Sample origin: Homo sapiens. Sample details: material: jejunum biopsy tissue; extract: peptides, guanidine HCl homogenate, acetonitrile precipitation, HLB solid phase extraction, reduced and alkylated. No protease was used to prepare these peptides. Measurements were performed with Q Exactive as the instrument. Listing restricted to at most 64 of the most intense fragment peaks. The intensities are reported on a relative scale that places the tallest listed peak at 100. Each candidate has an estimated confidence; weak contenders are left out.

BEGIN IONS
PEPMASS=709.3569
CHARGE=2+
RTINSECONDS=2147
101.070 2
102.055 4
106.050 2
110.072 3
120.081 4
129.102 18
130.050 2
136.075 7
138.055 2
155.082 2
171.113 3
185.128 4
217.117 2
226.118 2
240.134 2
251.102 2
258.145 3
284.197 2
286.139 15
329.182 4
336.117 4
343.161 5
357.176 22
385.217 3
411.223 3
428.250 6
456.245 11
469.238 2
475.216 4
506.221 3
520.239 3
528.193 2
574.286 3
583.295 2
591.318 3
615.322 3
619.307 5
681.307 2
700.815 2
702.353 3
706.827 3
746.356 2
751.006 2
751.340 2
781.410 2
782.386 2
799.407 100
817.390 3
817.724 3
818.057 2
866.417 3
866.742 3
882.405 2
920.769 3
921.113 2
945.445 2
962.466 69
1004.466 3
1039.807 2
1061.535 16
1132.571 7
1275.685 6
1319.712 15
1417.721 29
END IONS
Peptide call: GDIAVYPSGNARPT
Estimated probability: 99%
Mods: none; Molecular formula: C61H96N18O21; Theoretical neutral mass: 1416.6997 Da; Error: -0.3 ppm; Backbone bonds with an ion: 7 of 13; Source protein: Hydroxymethylglutaryl-CoA synthase, mitochondrial (HMGCS2, P54868); Residues: 195-208; Neutral mass: 1416.699 Da
Peak annotations: 217.117: y2; 615.322: y6; 702.353: y7; 799.407: y8; 962.466: y9; 1061.535: y10; 1132.571: y11; 286.139: b3; 357.176: b4; 456.245: b5; 619.307: b6; 102.055: y1-18; 945.445: y9-17; 258.145: a3; 329.182: a4; 428.250: a5; 171.113: internal AV; 185.128: internal IA; 284.197: internal IAV; 583.295: internal PSGNAR; 136.075: immonium Y